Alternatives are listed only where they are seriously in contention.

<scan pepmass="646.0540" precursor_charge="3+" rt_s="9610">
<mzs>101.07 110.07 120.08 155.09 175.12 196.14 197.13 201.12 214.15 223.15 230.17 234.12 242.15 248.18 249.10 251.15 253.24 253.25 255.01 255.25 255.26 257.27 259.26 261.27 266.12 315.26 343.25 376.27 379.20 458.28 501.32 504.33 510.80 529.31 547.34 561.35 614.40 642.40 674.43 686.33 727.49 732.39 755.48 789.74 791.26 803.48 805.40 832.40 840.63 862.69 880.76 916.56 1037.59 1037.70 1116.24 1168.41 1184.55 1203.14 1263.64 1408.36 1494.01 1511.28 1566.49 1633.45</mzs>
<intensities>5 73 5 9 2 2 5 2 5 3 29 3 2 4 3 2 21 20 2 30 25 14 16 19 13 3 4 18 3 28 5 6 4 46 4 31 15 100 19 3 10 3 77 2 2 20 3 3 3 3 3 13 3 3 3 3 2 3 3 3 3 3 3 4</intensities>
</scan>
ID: [+229.1629]-IDALLHQIELGQK[+229.1629]
Certainty: 0.99
Modified residues: a TMT 6/10/11-plex tag on the N-terminus and a TMT 6/10/11-plex tag on K13
Formula: C82[13C]8H152N20[15N]2O24
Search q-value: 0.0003
From protein: Presequence protease, mitochondrial (MGAL_10B043687, A0A8B6HQP2)
Location: 421-433
Species: Mytilus galloprovincialis
Neutral mass: 1935.140 Da
Order not fixed by the main ion series: H6-Q7
Annotated peaks:
- imm Q, 101.07
- imm H, 110.07
- int. QI-CO, 214.15
- int. LH-CO, 223.15
- intact tag, 230.17
- int. QI, 242.15
- int. LH, 251.15
- int. HQ, 266.12
- a1, 315.26
- b1, 343.25
- y1, 376.27
- int. LHQ, 379.20
- b2, 458.28
- a3, 501.32
- y2, 504.33
- b7++, 510.80
- b3, 529.31
- y3, 561.35
- a4, 614.40
- b4, 642.40
- y4, 674.43
- a5, 727.49
- b5, 755.48
- y5, 803.48
- y6, 916.56

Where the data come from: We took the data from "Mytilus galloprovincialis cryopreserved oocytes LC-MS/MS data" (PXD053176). Material from Mytilus galloprovincialis was analysed. Experimental condition: material: oocytes; multiplexed conditions: seawater control, DMSO 1.5 M, ethylene glycol 1.5 M, each cryoprotectant with flash freezing or monitored slow freezing; fraction: 7. Enzyme: trypsin. Measurements were performed with LTQ Orbitrap Elite as the instrument.